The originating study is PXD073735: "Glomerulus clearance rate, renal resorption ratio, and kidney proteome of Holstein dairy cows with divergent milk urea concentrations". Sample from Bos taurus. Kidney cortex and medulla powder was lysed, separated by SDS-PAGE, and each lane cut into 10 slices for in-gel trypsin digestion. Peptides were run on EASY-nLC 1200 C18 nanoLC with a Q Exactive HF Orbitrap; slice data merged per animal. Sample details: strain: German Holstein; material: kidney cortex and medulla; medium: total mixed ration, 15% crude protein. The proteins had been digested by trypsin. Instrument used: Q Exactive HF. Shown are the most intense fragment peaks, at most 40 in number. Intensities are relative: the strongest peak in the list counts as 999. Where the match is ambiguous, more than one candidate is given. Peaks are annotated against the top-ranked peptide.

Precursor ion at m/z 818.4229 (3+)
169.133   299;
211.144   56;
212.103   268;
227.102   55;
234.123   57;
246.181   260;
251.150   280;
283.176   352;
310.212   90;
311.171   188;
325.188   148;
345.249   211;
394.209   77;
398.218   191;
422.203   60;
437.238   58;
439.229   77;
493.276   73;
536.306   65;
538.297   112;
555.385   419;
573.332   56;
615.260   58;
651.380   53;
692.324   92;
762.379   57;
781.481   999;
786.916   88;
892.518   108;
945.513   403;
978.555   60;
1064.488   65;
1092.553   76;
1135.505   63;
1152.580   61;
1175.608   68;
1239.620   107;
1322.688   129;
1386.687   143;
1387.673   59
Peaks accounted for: 781.48: y7; 555.39: y5; 283.18: a4; 212.10: b3; 246.18: y2; 345.25: y3; 311.17: b4; 325.19: internal-PVQ; 538.30: b6; 892.52: y8-NH3; 310.21: internal-PLV; 439.23: b5; 536.31: internal-PEPLV; 422.20: b5-NH3; 437.24: internal-PEPL; 211.14: internal-PL; 227.10: internal-PE; 651.38: b7
Rank 1: GGPVQVLEDQELKC(+47.98)QPEPLVVK (confidence 35%); else other (confidence 65%)
Measured neutral mass: 2452.247 Da